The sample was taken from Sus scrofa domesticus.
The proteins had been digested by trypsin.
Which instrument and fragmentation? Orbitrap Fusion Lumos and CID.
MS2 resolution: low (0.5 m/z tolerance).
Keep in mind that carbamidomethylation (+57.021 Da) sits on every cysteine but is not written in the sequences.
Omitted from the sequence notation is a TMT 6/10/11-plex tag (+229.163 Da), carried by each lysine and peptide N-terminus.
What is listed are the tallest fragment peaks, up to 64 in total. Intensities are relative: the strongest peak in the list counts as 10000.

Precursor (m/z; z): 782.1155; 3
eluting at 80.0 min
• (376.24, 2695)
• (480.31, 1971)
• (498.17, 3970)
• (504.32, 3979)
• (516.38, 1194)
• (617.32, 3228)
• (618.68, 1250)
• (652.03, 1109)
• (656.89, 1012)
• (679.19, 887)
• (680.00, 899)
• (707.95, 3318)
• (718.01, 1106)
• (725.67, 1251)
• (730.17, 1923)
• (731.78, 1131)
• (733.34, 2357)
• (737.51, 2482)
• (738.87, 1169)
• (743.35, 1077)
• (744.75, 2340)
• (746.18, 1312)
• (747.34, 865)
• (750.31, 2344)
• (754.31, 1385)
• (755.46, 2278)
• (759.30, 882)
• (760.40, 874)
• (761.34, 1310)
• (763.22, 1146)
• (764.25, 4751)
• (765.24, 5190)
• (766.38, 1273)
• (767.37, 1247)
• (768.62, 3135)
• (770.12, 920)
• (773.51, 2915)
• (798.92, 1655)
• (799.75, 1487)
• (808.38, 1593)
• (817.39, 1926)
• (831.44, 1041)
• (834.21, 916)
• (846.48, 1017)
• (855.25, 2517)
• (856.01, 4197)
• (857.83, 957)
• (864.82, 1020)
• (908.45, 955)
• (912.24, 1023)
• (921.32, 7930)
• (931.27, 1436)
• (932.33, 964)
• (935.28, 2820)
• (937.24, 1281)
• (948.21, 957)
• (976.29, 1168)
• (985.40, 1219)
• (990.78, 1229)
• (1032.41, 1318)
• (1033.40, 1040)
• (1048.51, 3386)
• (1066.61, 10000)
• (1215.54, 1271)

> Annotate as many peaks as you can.
- 376.24: y1
- 504.32: y2
- 617.32: y3
- 656.89: y10²⁺
- 1032.41: b7
- 679.19: b10²⁺
- 808.38: b13²⁺
- 921.32: b15²⁺
- 755.46: b12-H2O²⁺ or y12-H2O²⁺
- 764.25: b12²⁺ or y12²⁺
- 817.39: b5 or y5
- 1033.40: b7+i

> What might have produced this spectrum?
NMQLTNTPDLGISLLQK
Reliability: 0.99